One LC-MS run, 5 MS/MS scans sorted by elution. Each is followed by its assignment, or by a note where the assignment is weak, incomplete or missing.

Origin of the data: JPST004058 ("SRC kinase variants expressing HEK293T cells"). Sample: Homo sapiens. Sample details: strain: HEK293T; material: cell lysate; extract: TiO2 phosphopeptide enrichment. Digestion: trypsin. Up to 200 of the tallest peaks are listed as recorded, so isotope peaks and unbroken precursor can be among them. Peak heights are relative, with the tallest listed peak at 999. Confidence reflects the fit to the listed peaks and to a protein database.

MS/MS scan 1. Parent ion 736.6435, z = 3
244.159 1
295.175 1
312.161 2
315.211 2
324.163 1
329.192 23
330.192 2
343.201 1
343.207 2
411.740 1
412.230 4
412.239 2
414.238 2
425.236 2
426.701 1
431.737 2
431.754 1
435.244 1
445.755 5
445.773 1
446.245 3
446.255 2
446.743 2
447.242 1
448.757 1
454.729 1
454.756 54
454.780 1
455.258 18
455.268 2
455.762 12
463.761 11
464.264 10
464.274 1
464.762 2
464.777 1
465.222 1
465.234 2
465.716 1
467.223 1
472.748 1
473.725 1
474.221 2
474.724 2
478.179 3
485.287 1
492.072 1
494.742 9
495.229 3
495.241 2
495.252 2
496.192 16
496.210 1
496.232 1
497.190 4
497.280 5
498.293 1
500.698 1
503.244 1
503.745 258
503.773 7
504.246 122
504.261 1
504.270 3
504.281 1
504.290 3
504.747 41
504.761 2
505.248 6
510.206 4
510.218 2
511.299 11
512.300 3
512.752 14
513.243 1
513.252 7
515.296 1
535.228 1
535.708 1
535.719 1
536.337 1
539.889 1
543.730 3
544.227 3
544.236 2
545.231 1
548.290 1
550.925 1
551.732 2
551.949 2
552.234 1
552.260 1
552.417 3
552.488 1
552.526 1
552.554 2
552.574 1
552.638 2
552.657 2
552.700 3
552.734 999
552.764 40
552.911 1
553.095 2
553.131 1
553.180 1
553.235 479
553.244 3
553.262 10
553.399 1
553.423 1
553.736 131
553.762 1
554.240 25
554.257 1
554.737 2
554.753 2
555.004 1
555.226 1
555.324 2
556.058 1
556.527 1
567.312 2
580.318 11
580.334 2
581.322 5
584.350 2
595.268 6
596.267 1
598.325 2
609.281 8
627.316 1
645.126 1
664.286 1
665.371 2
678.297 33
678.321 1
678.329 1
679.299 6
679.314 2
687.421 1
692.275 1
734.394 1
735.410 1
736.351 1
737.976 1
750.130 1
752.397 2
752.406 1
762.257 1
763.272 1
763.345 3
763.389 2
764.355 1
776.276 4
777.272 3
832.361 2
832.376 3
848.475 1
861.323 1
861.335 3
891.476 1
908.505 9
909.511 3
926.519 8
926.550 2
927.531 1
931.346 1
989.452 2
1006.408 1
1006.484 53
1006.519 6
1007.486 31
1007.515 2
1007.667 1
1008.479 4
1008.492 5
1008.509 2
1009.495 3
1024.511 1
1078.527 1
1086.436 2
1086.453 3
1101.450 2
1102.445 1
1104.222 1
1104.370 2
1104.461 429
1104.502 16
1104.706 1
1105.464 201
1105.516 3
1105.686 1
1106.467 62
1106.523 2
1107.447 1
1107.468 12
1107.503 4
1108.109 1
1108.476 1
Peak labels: nothing assigned
Likeliest peptide: no confident match

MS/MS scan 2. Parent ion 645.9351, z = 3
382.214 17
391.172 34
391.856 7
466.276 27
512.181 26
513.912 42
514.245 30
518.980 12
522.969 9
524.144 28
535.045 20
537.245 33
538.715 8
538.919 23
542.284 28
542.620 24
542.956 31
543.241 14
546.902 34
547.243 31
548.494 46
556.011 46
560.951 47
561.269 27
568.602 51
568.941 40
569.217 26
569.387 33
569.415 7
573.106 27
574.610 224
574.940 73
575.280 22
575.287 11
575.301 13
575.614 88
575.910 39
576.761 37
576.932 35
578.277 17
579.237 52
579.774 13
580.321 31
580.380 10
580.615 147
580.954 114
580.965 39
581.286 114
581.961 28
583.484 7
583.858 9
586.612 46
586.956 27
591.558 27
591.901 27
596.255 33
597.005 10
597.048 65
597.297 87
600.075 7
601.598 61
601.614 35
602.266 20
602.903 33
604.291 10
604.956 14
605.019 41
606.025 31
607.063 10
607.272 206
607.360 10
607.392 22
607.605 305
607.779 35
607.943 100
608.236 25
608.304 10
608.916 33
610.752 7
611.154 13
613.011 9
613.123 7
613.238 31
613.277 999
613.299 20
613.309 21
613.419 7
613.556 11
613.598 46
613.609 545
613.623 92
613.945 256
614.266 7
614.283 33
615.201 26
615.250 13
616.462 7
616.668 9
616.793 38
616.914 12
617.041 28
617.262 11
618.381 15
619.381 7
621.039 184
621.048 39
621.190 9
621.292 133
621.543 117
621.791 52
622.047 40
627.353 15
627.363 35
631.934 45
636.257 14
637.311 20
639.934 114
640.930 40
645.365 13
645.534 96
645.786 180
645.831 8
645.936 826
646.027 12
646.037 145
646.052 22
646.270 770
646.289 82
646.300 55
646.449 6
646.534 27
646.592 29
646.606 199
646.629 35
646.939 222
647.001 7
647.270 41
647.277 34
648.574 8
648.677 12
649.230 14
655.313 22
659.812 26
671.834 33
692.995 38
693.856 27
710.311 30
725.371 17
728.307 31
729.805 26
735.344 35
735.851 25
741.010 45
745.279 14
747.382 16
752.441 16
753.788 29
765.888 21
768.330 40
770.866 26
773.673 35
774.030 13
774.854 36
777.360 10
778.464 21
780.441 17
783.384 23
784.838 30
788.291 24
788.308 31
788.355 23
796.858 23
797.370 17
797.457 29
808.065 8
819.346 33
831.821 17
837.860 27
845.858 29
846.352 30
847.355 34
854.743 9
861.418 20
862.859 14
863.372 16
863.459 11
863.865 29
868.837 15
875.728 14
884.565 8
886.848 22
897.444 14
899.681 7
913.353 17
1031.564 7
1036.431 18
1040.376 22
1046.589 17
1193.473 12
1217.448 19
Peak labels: nothing assigned
Likeliest peptide: none found

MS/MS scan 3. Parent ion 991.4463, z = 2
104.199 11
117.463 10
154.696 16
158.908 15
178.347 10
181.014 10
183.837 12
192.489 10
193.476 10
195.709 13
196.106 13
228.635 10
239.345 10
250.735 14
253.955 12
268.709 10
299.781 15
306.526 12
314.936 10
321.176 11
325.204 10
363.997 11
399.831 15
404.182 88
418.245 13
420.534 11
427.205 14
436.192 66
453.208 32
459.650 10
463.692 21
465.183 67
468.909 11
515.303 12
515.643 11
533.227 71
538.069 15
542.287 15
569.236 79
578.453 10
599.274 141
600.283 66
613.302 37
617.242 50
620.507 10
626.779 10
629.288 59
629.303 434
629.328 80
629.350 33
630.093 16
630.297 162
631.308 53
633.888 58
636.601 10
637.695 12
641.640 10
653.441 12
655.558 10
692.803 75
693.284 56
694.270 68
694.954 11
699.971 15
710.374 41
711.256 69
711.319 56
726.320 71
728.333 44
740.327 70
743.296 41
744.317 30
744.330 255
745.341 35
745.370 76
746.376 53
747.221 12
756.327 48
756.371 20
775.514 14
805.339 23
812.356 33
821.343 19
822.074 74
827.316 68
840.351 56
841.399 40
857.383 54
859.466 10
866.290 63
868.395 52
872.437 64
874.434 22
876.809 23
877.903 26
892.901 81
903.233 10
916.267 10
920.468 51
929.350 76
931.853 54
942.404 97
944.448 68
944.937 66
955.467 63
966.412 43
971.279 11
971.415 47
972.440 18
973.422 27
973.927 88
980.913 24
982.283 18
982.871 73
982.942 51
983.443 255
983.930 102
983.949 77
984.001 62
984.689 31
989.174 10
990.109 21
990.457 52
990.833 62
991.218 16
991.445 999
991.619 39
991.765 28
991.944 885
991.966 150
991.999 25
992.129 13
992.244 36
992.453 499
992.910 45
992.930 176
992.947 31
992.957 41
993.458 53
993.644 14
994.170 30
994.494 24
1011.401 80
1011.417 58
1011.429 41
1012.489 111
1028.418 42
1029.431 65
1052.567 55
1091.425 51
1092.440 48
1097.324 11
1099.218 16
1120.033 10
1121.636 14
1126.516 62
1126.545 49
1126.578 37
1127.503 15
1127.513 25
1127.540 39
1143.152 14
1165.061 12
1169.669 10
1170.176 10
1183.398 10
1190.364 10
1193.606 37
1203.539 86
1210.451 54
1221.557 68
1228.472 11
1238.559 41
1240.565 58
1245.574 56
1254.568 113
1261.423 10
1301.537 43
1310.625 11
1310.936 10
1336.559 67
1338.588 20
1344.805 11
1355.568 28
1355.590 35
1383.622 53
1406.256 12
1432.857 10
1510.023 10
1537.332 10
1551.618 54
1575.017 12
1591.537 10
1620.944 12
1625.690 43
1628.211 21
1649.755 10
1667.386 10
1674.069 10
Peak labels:
| m/z | ion |
|---|---|
| 453.208 | b4-H2O |
| 599.274 | b5 |
| 600.283 | b5 iso1 |
| 629.303 | y5 |
| 726.320 | y6-H2O |
| 728.333 | b6 |
| 744.330 | y6 |
| 756.327 | y13++ |
| 971.415 | b8 |
| 982.942 | p-NH3++ |
| 991.445 | p++ |
| 991.944 | p++ iso1 |
| 1011.401 | b9-NH3 |
| 1028.418 | b9 |
| 1126.516 | y10 |
| 1221.557 | b11-NH3 |
| 1238.559 | b11 |
| 1254.568 | y11 |
| 1336.559 | b12-NH3 |
| 1383.622 | y12 |
| 1625.690 | y14 |
Likeliest peptide: ELNNQEQN(+0.98)GPIDPENNR
How sure: 0.98
Mods: deamidation on N8
Share of listed intensity explained: 35%
Taxon: Homo sapiens

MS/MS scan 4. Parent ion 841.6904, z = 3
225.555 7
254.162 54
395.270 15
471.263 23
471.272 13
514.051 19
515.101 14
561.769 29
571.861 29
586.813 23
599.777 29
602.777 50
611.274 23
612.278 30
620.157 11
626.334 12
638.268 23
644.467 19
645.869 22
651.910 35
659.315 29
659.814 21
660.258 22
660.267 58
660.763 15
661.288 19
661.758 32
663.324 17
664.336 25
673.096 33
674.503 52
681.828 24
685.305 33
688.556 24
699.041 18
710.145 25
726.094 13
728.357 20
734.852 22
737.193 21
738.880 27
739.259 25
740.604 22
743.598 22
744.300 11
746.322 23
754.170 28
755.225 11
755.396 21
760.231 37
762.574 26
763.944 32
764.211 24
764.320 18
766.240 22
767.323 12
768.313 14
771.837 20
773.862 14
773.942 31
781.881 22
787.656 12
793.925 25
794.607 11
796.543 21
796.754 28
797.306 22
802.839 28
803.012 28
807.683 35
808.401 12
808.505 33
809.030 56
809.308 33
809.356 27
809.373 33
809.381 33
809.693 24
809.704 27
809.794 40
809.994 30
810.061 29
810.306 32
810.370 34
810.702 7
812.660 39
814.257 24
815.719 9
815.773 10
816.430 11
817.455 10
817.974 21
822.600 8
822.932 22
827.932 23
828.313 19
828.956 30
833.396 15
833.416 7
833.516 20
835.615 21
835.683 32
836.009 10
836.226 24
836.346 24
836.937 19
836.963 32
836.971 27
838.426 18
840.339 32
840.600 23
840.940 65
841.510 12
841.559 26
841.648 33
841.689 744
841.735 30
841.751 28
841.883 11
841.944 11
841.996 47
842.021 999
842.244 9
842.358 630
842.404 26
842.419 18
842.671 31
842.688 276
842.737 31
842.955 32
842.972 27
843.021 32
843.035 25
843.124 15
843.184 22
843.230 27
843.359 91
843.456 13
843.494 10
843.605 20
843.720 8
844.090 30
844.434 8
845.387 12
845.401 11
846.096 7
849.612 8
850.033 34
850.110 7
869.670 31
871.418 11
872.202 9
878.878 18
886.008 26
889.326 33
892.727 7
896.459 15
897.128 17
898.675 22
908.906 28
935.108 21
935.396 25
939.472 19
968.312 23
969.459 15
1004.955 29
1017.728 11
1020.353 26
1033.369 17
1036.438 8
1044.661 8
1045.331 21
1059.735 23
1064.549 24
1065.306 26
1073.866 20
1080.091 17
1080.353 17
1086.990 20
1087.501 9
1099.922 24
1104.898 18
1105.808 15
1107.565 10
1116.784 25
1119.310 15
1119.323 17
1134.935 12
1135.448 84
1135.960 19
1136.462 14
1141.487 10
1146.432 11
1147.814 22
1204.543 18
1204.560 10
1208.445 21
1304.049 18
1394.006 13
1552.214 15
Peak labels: nothing assigned
Likeliest peptide: no peptide assigned

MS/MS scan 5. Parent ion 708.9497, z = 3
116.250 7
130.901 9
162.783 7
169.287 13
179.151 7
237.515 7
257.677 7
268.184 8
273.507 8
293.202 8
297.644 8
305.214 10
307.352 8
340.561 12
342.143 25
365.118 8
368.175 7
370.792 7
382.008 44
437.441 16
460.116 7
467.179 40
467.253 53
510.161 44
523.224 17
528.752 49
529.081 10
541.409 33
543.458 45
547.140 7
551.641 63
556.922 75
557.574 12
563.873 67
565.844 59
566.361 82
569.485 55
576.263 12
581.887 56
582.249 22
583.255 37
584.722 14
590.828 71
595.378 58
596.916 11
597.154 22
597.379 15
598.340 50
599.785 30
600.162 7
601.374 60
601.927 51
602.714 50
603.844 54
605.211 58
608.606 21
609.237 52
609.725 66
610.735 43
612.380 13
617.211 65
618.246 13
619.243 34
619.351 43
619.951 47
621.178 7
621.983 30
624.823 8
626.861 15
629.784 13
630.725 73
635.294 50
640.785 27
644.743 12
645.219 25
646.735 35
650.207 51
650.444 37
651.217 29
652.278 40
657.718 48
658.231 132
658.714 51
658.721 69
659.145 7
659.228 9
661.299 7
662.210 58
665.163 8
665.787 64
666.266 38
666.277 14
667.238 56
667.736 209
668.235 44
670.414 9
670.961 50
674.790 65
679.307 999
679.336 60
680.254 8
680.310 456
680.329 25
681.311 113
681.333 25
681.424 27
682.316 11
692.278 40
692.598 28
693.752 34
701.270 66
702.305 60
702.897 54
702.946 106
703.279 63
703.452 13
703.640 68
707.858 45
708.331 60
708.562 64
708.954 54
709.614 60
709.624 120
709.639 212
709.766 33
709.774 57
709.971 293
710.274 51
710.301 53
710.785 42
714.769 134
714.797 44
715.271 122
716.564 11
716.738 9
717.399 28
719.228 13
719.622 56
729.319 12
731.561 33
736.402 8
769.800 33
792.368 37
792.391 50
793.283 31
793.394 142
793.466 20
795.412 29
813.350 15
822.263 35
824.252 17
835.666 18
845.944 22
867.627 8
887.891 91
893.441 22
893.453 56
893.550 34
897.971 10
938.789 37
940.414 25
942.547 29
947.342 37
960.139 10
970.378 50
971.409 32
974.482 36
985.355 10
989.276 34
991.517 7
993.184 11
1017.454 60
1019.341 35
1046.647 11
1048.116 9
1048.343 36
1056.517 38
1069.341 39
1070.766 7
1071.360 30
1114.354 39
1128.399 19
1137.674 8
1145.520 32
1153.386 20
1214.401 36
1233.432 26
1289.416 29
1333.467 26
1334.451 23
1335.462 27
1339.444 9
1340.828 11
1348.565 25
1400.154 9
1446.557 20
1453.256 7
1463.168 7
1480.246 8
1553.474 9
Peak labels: nothing assigned
Likeliest peptide: not identified